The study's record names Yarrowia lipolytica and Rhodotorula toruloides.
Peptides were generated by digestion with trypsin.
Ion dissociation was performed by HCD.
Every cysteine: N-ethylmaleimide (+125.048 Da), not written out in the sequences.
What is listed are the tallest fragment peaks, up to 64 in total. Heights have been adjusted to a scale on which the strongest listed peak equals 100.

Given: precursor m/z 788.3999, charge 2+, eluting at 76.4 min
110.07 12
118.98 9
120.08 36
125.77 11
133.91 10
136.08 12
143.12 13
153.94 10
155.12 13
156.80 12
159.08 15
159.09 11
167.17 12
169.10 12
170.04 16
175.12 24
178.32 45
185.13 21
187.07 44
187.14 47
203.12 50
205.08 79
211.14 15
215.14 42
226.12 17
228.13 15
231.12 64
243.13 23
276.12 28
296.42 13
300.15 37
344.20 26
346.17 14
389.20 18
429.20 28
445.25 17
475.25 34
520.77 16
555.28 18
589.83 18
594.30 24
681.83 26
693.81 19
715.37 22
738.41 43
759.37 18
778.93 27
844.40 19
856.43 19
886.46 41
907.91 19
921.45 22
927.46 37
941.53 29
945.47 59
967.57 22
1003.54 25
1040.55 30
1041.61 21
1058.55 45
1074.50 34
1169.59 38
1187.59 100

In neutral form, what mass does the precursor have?
1574.785 Da, which is the difference m/z − 1.00728 multiplied by 2.

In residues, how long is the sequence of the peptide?
Number of residues: 16.

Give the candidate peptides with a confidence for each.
{"VMLTSTSGPAIELADA": "99%"}

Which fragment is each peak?
1187.59 -> b12 | 205.08 -> y2 | 231.12 -> b2 | 945.47 -> b10 | 203.12 -> a2 | 1058.55 -> b11 | 187.07 -> y2-H2O | 1169.59 -> b12-H2O | 927.46 -> b10-H2O | 300.15 -> int. LAD | 276.12 -> y3 | 429.20 -> int. ELAD | 344.20 -> b3 | 856.43 -> y9 | 759.37 -> b8-H2O | 389.20 -> y4 | 445.25 -> b4 | 226.12 -> int. GPA